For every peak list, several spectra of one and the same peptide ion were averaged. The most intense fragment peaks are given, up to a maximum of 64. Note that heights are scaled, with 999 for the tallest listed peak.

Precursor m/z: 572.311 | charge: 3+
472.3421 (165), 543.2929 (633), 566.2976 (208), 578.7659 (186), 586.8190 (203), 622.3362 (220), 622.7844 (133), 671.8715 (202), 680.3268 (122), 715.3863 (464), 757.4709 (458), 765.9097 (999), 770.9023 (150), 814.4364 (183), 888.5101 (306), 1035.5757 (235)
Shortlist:
- SPTSVAHFMGLDVLIK: almost certain, 99%
Formula: C78H127N19O22S
Calculated monoisotopic mass: 1713.9124 Da
Explained peaks:
y4	472.3421
y15^3	543.2929
precursor-H2O^3	566.2976
y10^2	586.8190
y11^2	622.3362
y12^2	671.8715
b7	680.3268
y13^2	715.3863
y7	757.4709
y14^2	765.9097
y15^2	814.4364
y8	888.5101
y9	1035.5757

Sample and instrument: Taxonomy: Zea mays. Fragmentation: CID.